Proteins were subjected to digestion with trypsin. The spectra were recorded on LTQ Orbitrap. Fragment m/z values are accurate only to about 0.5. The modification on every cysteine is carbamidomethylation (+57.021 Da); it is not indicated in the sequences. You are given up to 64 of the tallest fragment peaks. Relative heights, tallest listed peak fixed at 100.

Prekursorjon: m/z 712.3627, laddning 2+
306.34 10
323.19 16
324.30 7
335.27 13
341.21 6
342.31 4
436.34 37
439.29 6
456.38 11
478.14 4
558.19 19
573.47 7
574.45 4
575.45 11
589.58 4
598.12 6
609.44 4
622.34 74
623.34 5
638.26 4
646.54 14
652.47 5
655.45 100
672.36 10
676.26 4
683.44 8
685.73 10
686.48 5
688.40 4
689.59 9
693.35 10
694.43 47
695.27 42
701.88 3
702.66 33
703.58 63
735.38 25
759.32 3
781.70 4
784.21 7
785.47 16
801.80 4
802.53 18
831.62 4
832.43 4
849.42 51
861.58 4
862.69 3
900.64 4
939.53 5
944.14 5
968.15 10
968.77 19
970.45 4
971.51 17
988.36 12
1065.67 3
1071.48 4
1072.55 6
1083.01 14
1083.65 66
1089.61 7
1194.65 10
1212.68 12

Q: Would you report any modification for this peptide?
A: Yes, a heavy SILAC label on K12.

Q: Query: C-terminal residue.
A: K = lysine.

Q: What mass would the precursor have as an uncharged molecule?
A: Subtract 1.00728 from the m/z and multiply the result by 2: 1422.711 Da.

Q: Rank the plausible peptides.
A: NPEDLNIWTSTK[Label:13C(6)] - strong, 90%

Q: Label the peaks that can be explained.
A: 968.77 (y8), 1083.65 (y9 +D), 1212.68 (y10 +E), 655.45 (y11++ +P), 456.38 (b4), 683.44 (b6 +LN), 1194.65 (y10-H2O), 646.54 (y11-H2O++), 323.19 (b3-H2O), 439.29 (b4-NH3), 703.58 (parent-H2O++)

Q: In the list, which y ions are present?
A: y8, y9, y10 and y11.

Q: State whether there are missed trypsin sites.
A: No missed sites.